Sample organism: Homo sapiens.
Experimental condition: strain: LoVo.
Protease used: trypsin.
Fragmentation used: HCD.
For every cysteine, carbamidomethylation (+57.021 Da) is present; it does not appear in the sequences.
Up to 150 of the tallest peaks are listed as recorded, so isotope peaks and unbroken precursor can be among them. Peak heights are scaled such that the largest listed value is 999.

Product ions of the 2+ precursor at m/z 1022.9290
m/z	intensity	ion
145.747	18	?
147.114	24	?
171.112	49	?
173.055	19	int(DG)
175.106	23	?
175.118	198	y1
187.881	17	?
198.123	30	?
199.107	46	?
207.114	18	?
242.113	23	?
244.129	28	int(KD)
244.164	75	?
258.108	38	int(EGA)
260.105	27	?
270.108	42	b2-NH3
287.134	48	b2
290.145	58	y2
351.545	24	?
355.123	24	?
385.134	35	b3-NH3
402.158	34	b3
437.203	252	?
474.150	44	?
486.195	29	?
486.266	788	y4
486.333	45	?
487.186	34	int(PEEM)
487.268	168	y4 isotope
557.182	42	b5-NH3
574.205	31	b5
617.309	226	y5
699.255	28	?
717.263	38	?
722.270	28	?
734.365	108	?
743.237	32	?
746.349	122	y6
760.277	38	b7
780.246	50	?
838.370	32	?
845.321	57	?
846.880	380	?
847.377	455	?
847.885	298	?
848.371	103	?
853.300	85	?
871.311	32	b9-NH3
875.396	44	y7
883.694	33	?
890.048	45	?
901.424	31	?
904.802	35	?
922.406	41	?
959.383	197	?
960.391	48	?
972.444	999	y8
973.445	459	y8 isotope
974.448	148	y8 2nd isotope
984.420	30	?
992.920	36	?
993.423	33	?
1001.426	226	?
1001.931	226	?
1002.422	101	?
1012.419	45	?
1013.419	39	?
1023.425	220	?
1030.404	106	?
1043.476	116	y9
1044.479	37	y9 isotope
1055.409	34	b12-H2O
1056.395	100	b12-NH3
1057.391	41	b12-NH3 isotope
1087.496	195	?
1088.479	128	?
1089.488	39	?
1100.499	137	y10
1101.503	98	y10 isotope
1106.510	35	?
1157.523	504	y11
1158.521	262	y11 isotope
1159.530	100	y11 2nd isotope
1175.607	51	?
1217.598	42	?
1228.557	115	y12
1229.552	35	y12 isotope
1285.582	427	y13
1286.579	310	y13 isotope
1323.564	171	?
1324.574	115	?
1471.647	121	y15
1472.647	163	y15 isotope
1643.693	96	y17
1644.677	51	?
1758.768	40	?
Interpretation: [Carbamyl]-DKDGDGEGAGGAPEEMPVDR
Estimated confidence: 99%
Modified residues: carbamylation on the N-terminus | Chemical formula: C80H125N25O36S | Precursor mass error: -0.3 ppm | Matched intensity: 57% | Backbone bonds with an ion: 15 of 19 | From protein: Retinoic acid receptor RXR-beta (RXRB, P28702) | Position in protein: 284-303 | Measured neutral mass: 2043.843 Da | Residues whose order the peaks leave open: D1-K2, G4-D5, G6-E7, P17-V18